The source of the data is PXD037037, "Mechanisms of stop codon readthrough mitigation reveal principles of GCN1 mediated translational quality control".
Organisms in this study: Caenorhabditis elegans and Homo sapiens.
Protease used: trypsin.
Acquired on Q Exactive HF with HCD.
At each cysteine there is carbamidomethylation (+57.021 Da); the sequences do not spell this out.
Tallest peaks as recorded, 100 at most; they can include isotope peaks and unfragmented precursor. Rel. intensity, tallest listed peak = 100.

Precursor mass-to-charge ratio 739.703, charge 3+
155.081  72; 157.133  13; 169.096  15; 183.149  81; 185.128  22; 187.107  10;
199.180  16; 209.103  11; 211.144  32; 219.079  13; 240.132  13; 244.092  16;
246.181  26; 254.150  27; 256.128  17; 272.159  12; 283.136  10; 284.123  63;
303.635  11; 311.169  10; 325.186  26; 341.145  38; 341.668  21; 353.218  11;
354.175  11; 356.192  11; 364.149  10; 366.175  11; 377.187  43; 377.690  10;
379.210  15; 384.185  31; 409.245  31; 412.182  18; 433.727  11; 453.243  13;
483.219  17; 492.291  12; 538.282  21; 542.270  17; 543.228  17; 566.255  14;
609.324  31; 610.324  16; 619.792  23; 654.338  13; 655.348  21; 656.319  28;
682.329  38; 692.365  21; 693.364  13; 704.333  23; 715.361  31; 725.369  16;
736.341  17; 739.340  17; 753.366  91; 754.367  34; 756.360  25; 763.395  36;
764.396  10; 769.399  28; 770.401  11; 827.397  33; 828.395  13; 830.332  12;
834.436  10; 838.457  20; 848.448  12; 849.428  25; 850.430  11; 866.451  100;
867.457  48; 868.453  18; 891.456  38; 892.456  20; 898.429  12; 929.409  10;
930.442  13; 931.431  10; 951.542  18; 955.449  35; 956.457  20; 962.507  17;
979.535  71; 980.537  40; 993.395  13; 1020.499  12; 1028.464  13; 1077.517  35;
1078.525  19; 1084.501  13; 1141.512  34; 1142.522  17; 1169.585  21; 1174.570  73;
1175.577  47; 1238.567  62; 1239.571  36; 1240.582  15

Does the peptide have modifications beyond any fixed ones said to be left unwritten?
Yes, record oxidation on M16.

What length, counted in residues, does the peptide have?
It contains 21 residues.

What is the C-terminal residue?
K = lysine.

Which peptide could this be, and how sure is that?
PLNYGHALLPGEGAAM(ox)AEYVK, probability 0.99

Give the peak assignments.
155.08 internal PG | 157.13 internal AL-CO | 183.15 a2 | 185.13 internal AL | 209.10 internal HA | 211.14 b2 | 219.08 internal AM(ox) | 244.09 internal GEG | 246.18 y2 | 284.12 internal PGE | 325.19 b3 | 341.15 internal PGEG | 341.67 b6++ | 364.15 internal AEY | 377.19 b7++ | 377.69 b7++ 13C | 379.21 internal GHAL | 409.25 y3 | 412.18 internal PGEGA | 433.73 b8++ | 483.22 internal PGEGAA | 538.28 y4 | 609.32 y5 | 610.32 y5 13C | 619.79 y12++ | 654.34 a6 | 682.33 b6 | 692.37 y6-CH4SO | 693.36 y6-CH4SO 13C | 725.37 a7 | 736.34 b7-NH3 | 753.37 b7 | 754.37 b7 13C | 756.36 y6 | 763.40 y7-CH4SO | 764.40 y7-CH4SO 13C | 827.40 y7 | 828.40 y7 13C | 834.44 y8-CH4SO | 838.46 a8 | 848.45 b8-H2O | 849.43 b8-NH3 | 850.43 b8-NH3 13C | 866.45 b8 | 867.46 b8 13C | 868.45 b8 13C2 | 891.46 y9-CH4SO | 892.46 y9-CH4SO 13C | 898.43 y8 | 951.54 a9 | 955.45 y9 | 956.46 y9 13C | 962.51 b9-NH3 | 979.54 b9 | 980.54 b9 13C | 1020.50 y10-CH4SO | 1077.52 y11-CH4SO | 1078.53 y11-CH4SO 13C | 1084.50 y10 | 1141.51 y11 | 1142.52 y11 13C | 1174.57 y12-CH4SO | 1175.58 y12-CH4SO 13C | 1238.57 y12 | 1239.57 y12 13C | 1240.58 y12 13C2

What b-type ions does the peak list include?
b2, b3, b6, b7, b8 and b9.

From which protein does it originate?
NF-kappa-B-activating protein (NKAP, Q8N5F7, Homo sapiens), residues 306 to 326.

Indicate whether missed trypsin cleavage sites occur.
None were missed.

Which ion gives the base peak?
At m/z 866.451 the ion is b8, which denotes the first 8 residues (PLNYGHAL), charge 1+.